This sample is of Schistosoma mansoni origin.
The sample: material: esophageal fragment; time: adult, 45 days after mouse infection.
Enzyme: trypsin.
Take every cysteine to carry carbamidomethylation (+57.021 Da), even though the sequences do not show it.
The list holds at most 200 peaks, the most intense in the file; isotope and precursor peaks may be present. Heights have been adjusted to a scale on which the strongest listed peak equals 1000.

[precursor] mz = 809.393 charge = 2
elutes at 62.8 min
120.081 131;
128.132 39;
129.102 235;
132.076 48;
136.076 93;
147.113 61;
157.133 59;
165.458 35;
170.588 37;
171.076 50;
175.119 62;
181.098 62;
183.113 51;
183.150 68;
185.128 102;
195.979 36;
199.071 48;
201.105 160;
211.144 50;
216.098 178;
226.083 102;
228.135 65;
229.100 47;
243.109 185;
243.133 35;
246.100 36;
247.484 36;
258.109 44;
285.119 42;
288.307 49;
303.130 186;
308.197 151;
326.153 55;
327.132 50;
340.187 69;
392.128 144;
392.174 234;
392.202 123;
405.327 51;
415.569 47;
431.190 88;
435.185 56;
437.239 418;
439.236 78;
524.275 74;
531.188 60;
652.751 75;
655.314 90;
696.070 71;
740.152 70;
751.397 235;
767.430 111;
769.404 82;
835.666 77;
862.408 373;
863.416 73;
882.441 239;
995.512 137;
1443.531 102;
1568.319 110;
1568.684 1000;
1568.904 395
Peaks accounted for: y4 435.185 | b2 229.100 | b3 326.153 | b4 439.236 | b6 655.314 | b8 882.441 | b9 995.512 | y3-H2O 303.130 | a2 201.105
Putative peptide: MPPLESLNLSTNQSS (fairly high, 90%)
Molecular formula: C67H112N18O26S
Theoretical neutral mass: 1616.7716 Da
Protein's organism: Schistosoma mansoni
Observed mass: 1616.771 Da